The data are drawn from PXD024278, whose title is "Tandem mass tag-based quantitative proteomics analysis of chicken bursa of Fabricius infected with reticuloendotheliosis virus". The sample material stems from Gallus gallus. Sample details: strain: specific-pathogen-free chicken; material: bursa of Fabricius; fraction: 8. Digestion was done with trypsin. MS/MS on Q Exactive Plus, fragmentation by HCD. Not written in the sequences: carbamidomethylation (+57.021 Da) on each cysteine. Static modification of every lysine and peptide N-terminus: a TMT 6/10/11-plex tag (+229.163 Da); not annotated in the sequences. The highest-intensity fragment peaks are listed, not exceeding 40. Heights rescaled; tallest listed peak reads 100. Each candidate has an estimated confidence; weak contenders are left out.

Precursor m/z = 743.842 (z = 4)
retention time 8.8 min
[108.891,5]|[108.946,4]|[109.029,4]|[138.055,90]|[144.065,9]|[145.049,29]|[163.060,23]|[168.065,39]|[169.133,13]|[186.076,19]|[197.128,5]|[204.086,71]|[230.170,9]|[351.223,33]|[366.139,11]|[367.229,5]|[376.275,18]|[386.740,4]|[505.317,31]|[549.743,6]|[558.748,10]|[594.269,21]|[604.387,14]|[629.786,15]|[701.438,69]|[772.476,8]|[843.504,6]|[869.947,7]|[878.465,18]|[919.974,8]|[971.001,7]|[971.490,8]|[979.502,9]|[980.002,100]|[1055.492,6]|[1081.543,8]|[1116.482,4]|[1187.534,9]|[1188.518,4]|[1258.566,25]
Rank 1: HGN[Glycan:HexNAc2Hex5]CSQAAPVEK
Probability: 0.90
Other candidates: none in contention
Mods: an N-glycan of composition HexNAc2Hex5 on N3; Elemental formula: C114[13C]8H200N22[15N]2O58S; Cleavages seen: 6 of 11; From protein: Dipeptidyl peptidase 1 (CTSC, A0A8V0XNR7); Protein's organism: Gallus gallus
Annotation:
376.275,y1
505.317,y2
604.387,y3
701.438,y4
351.223,y4^2
772.476,y5
386.740,y5^2
367.229,b1
1055.492,b8
138.055,ox HexNAc fragment
144.065,ox HexNAc fragment
168.065,ox HexNAc-2H2O
186.076,ox HexNAc-H2O
204.086,ox HexNAc
366.139,ox HexHexNAc
878.465,Y0^2
980.002,Y1^2
1081.543,Y2^2
169.133,int. PV-CO
197.128,int. PV
230.170,intact tag